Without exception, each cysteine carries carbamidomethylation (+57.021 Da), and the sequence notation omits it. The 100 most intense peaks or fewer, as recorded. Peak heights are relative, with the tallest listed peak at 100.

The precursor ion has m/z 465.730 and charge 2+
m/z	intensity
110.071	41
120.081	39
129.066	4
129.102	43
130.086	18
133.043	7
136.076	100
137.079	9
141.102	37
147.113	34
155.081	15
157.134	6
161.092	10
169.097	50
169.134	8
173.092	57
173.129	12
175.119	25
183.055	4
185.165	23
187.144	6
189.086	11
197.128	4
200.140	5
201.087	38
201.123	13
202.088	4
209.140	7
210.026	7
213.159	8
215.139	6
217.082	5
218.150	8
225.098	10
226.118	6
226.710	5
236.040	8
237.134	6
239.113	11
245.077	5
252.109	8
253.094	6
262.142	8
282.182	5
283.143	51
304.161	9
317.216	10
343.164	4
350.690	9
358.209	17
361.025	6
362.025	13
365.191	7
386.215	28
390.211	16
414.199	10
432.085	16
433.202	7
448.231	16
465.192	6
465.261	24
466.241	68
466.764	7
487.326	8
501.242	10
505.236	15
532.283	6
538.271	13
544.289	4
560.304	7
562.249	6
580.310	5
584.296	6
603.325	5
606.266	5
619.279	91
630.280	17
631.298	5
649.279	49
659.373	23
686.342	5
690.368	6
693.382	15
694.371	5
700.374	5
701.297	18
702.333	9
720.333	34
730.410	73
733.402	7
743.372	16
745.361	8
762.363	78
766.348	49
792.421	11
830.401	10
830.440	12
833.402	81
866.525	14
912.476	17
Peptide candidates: {"PALSEEER": "99%"}
PTMs: none
Chemical formula: C38H63N11O16
Theoretical neutral mass: 929.4454 Da
Explained intensity: 19%
Bonds covered: 7 of 7
Source protein: UBX domain-containing protein 1 (UBXN1, Q04323)
Protein positions: 84-91
Species: Homo sapiens
Observed mass: 929.445 Da
Ions assigned:
a2	141.102
b2	169.097
y1	175.119
b3	282.182
y2	304.161
y3	433.202
y4	562.249
y5	649.279
y6	762.363
y7	833.402

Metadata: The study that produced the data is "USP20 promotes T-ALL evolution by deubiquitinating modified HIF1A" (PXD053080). The sample originates from Homo sapiens. Conditions of this sample: material: cell lysate immunoprecipitate; genotype: USP20-Flag overexpression; treatment: anti-Flag (USP20-Flag) pull-down. The peptides result from digestion with trypsin. Acquisition was done on Orbitrap Exploris 480. Fragment peaks have been charge-reduced to 1+ wherever their charge could be determined.